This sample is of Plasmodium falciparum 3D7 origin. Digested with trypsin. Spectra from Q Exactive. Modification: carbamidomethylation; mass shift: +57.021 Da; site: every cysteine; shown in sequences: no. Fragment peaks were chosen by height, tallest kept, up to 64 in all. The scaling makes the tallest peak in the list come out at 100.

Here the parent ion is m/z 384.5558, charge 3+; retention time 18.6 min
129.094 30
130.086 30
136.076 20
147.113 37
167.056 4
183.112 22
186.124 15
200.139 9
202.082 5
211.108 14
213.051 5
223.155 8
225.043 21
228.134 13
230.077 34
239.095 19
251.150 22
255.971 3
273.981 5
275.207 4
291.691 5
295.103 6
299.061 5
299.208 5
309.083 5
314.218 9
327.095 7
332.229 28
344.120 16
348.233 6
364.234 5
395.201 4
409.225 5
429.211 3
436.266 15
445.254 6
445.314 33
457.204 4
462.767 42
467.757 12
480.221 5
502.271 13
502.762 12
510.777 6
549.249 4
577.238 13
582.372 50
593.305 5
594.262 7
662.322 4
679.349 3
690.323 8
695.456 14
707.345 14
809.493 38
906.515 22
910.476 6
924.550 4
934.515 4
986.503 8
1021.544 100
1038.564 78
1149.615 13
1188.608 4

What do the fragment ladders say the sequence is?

The precursor is at m/z 384.5558, its charge is 3+, and its neutral mass is 1150.646 Da.

Take water plus a proton (19.018) as the start and read the y series from the C-terminus:
y1 147.113: +128.095 = K
y2 275.207: +128.094 = K
y3 332.229: +57.022 = G
y4 445.314: +113.085 = L/I
y5 582.372: +137.058 = H
y6 695.456: +113.084 = L/I
y7 809.493: +114.037 = N
y9 1038.564: +229.071 = perhaps D + N (order unknown)
Final y -> MH+: 113.09 = L/I

Reading the b ions from the N-terminus, with a proton (1.007) as the start:
b2 228.134: +227.127 = perhaps A + R, or L/I + N, or Q + V (order unknown)
b4 457.204: +229.070 = perhaps D + N (order unknown)
b6 707.345: +250.141 = perhaps H + L/I (order unknown)

Joining the ladders at b 228.134 and y 1038.564: 114.04 = N
Joining the ladders at b 228.134 and y 809.493: 115.03 = D

We match the spectrum to LNDNLHLGKK, calculated mass 1150.646 Da. The mass differences alone cannot distinguish L from I.

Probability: 99%
Assigned peaks: 130.09 y1-NH3, 147.11 y1, 186.12 int GK, 200.14 a2, 202.08 int ND-CO, 211.11 b2-NH3, 223.16 int LH-CO, 228.13 b2, 230.08 int ND, 251.15 int LH, 275.21 y2, 291.69 y5++, 299.21 int LGK, 314.22 y3-H2O, 332.23 y3, 344.12 int NDN, 348.23 y6++, 364.23 int LHL, 429.21 a4, 436.27 int HLGK, 445.31 y4, 457.20 b4, 462.77 y8++, 480.22 int DNLH, 510.78 y9-H2O++, 582.37 y5, 679.35 a6, 690.32 b6-NH3, 695.46 y6, 707.35 b6, 809.49 y7, 906.52 y8-H2O, 1021.54 y9-NH3, 1038.56 y9